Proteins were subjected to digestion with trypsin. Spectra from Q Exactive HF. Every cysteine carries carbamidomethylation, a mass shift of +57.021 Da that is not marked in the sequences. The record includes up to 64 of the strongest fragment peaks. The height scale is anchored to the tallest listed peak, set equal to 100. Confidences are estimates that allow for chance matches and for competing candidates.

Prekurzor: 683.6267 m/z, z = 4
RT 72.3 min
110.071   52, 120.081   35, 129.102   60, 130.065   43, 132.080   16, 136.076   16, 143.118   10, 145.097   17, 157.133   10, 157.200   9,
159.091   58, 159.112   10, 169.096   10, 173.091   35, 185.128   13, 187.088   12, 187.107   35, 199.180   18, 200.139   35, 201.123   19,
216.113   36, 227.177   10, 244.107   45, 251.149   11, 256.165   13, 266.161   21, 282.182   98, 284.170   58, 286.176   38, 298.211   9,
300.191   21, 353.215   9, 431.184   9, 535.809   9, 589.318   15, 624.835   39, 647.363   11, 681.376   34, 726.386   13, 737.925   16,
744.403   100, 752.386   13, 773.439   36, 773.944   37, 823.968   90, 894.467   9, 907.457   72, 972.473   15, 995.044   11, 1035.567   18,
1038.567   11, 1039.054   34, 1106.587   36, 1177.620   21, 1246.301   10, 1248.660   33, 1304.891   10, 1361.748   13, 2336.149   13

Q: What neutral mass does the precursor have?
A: It comes to 2730.478 Da, via (m/z − 1.00728) × 4.

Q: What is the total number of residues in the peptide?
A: 26 residues long.

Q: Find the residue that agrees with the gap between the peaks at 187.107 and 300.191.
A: Delta = 113.084; match: leucine or isoleucine (L/I) (residue mass 113.084).

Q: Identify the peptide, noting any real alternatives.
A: VSLLGWSDGGITALIAAAKYPSYIHK
Conf.: 0.99

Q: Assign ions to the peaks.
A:
110.071: imm H
129.102: y1-H2O
136.076: imm Y
145.097: int TA-CO
157.133: int AL-CO
159.091: imm W
159.112: a2
169.096: b2-H2O
173.091: int TA
185.128: int AL
187.107: b2
200.139: int AK
201.123: int SL
216.113: int GW-CO
244.107: int GW
251.149: int IH
256.165: int IAA
266.161: y2-H2O
282.182: b3-H2O
284.170: y2
286.176: int ITA
298.211: int ALI
300.191: b3
589.318: y10(2+)
624.835: y11(2+)
647.363: y5
681.376: y12(2+)
726.386: y6-H2O
737.925: y13(2+)
744.403: y6
773.439: y14(2+)
773.944: y14(2+)+i
823.968: y15(2+)
907.457: y7
972.473: b10
995.044: y19(2+)
1035.567: y8
1038.567: y20(2+)
1106.587: y9
1177.620: y10
1248.660: y11
1361.748: y12